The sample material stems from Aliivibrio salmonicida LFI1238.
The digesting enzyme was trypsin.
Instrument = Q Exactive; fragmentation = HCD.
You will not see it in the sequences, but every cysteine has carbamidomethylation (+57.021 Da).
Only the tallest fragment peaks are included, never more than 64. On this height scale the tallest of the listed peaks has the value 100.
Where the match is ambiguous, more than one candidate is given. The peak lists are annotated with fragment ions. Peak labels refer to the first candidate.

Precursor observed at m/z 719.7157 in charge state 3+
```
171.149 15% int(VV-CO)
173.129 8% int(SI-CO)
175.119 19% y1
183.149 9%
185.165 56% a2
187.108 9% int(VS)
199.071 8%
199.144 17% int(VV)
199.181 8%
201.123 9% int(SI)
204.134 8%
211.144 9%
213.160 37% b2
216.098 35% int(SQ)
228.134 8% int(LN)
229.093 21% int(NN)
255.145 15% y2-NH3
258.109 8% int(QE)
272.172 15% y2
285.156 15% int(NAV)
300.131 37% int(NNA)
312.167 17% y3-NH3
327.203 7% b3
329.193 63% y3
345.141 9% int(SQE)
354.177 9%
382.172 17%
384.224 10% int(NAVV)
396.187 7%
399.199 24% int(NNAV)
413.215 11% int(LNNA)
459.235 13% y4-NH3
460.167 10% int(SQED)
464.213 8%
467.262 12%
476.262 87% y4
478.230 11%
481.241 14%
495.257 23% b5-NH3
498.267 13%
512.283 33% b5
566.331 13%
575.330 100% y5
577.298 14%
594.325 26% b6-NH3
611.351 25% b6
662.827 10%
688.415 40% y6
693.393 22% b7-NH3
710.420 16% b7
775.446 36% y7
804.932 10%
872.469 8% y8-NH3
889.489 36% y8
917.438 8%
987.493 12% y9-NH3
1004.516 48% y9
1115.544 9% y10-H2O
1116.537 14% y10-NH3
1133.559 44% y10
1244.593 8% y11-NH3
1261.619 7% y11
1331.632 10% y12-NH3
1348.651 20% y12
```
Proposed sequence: VLNNAVVVSQEDNSIVFGPR (very high)
Mods: none
Mass error: +1.2 ppm
Matched intensity: 85%
Backbone bonds with an ion: 17 of 19
Source protein: Large ribosomal subunit protein uL6 (rplF, B6EPU0)
Species: Aliivibrio salmonicida
Precursor neutral mass: 2156.125 Da